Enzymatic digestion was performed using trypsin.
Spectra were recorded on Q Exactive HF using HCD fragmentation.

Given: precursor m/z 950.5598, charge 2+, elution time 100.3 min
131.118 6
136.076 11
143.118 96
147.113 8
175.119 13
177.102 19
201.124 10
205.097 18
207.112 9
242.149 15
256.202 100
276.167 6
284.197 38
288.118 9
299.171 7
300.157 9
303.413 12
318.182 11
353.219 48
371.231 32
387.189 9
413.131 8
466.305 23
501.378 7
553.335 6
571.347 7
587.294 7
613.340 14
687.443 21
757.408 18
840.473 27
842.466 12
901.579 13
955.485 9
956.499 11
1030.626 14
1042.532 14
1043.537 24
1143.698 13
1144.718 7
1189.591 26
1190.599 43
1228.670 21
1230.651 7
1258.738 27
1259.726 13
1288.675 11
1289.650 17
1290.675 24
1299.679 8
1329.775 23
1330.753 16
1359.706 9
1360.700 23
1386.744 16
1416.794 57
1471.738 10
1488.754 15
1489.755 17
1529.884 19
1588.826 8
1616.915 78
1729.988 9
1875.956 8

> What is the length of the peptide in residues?
The peptide has 17 residues.

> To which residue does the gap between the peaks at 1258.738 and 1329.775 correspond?
The gap comes to 71.037. The residue that fits is alanine (A), residue mass 71.037.

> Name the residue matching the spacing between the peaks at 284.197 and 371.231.
The spacing of 87.034 matches serine (S), whose residue mass is 87.032.

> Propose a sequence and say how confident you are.
#1 [+57.0215]-ILSISADIETIGEILKK, 0.85

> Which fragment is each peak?
143.118: a1, 147.113: y1, 201.124: int(LS), 256.202: a2, 284.197: b2, 300.157: int(ADI), 353.219: b3-H2O, 371.231: b3, 387.189: int(ISAD), 466.305: b4-H2O, 501.378: y4, 553.335: b5-H2O, 571.347: b5, 687.443: y6, 757.408: b7, 901.579: y8, 1030.626: y9, 1143.698: y10, 1258.738: y11, 1329.775: y12, 1416.794: y13, 1529.884: y14, 1616.915: y15, 1729.988: y16

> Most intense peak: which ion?
The m/z 256.202 peak is a2, meaning the first 2 residues (IL), charge 1+, minus CO.